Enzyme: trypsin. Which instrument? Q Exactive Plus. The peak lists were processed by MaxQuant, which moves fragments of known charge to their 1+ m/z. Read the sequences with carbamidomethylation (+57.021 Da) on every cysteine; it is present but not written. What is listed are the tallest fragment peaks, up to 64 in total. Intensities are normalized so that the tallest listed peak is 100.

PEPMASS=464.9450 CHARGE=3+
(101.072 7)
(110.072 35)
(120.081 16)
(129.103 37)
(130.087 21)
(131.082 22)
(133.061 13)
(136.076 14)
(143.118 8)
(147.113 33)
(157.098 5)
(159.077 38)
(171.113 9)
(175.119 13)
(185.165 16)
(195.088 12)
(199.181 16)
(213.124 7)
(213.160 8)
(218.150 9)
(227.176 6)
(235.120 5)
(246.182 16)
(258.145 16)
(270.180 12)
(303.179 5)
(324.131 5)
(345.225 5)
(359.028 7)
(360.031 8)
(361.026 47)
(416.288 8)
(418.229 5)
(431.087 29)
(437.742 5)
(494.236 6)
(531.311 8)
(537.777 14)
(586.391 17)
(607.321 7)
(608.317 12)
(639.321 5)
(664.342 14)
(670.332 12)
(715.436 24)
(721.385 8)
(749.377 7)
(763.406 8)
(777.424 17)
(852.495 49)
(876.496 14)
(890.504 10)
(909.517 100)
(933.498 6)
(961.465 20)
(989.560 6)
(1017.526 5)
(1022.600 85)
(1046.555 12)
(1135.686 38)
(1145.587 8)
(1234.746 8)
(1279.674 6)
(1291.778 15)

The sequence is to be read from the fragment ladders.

With a charge of 3+, the precursor at m/z 464.9450 amounts to 1391.813 Da as a neutral molecule.

y series, read from the C-terminus, starting from water plus a proton (19.018):
y1 147.113: +128.095 = K
y2 246.182: +99.069 = V
y4 416.288: +170.106 = maybe A + V, or G + L/I; order not shown
y6 586.391: +170.103 = maybe A + V, or G + L/I; order not shown
y7 715.436: +129.045 = E
y8 852.495: +137.059 = H
y9 909.517: +57.022 = G
y10 1022.600: +113.083 = L/I
y11 1135.686: +113.086 = L/I
y12 1234.746: +99.060 = V
y13 1291.778: +57.032 = G
Taking the last y ion from MH+ leaves 101.04 = T

b series, read from the N-terminus, beginning at a proton (1.007):
b2 159.077: +158.070 = maybe A + S, or G + T; order not shown
b3 258.145: +99.068 = V

The steps fix TGVLLGHE<gap 170.103><gap 170.106>VK, where a mass stands for residues that they leave open. Mass does not tell L from I, so L stands for either.

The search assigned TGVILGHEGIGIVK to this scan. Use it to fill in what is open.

The gap of 170.103 is GI, calculated 170.106.
The gap of 170.106 is GI, calculated 170.106.
Total: 1391.814 Da calculated, 1391.813 Da from the precursor.

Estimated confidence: near certain, 99%
Marked peaks: y(9) at 909.52 | y(10) at 1022.60 | y(8) at 852.50 | b(2) at 159.08 | y(11) at 1135.69 | y(1)-H2O at 129.10 | imm H at 110.07 | y(1) at 147.11 | y(7) at 715.44 | a(2) at 131.08 | y(1)-NH3 at 130.09 | y(6) at 586.39 | VI-CO internal at 185.17 | b(3) at 258.15 | IL-CO internal at 199.18 | y(2) at 246.18 | y(13) at 1291.78 | GVI internal at 270.18 | GH internal at 195.09 | LG internal at 171.11 | LG-CO internal at 143.12 | y(12) at 1234.75 | VI internal at 213.16 | y(4) at 416.29 | IL internal at 227.18 | GV internal at 157.10 | GHE internal at 324.13